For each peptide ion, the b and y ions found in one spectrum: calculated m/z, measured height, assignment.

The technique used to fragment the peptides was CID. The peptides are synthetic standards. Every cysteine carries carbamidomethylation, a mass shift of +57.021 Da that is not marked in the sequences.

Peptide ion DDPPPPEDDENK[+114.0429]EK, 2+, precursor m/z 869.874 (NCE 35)
657.7941 = 20 y10²⁺
706.3204 = 30 y11²⁺
754.8468 = 1000 y12²⁺
812.3603 = 10 y13²⁺
1314.5808 = 20 y10
1411.6335 = 10 y11

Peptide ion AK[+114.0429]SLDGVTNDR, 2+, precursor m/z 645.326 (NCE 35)
290.1459 = 40 y2
314.1823 = 240 b2
315.1663 = 30 b5²⁺
401.2143 = 120 b3
404.1888 = 90 y3
488.7383 = 10 y9²⁺
505.2365 = 450 y4
514.2984 = 100 b4
558.2700 = 10 b10²⁺
604.3049 = 60 y5
609.8073 = 110 y10²⁺
629.3253 = 260 b5
661.3264 = 510 y6
686.3468 = 30 b6
776.3533 = 340 y7
785.4152 = 240 b7
886.4629 = 60 b8
889.4374 = 280 y8
976.4694 = 1000 y9
1000.5058 = 20 b9
1115.5327 = 60 b10

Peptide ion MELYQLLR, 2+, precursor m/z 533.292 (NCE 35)
175.1190 = 70 y1
261.0904 = 460 b2
288.2030 = 130 y2
374.1744 = 260 b3
401.2871 = 140 y3
403.2502 = 70 y6²⁺
467.7715 = 20 y7²⁺
529.3456 = 20 y4
665.2963 = 70 b5
692.4090 = 590 y5
778.3804 = 90 b6
805.4930 = 1000 y6
891.4645 = 90 b7
934.5356 = 140 y7

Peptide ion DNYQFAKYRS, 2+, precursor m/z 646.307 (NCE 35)
230.0771 = 120 b2
262.1510 = 80 y2
386.2110 = 30 y6²⁺
393.1405 = 130 b3
425.2143 = 390 y3
434.2034 = 40 b7²⁺
450.2403 = 70 y7²⁺
515.7350 = 80 b8²⁺
521.1990 = 80 b4
531.7720 = 340 y8²⁺
553.3093 = 330 y4
588.7935 = 900 y9²⁺
593.7856 = 510 b9²⁺
624.3464 = 720 y5
668.2675 = 90 b5
739.3046 = 200 b6
771.4148 = 1000 y6
867.3995 = 40 b7
899.4734 = 380 y7
1030.4629 = 60 b8
1062.5367 = 80 y8

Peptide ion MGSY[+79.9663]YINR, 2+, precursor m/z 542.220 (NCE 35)
175.1190 = 40 y1
189.0692 = 120 b2
276.1013 = 110 b3
289.1619 = 370 y2
402.2459 = 280 y3
448.1891 = 1000 y6²⁺
476.6999 = 760 y7²⁺
519.1309 = 180 b4
565.3093 = 450 y4
682.1942 = 80 b5
795.2783 = 110 b6
808.3389 = 350 y5
895.3710 = 610 y6
909.3212 = 80 b7
952.3924 = 990 y7

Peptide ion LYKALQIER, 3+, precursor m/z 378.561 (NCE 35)
175.1190 = 30 y1
209.1264 = 30 y3²⁺
273.1557 = 30 y4²⁺
277.1547 = 110 b2
295.1891 = 30 b5²⁺
304.1616 = 140 y2
329.6978 = 10 y5²⁺
359.2183 = 190 b6²⁺
415.7604 = 20 b7²⁺
417.2456 = 420 y3
429.2638 = 1000 y7²⁺
476.2867 = 20 b4
510.7955 = 680 y8²⁺
545.3042 = 60 y4
589.3708 = 30 b5
717.4294 = 40 b6
729.4254 = 50 y6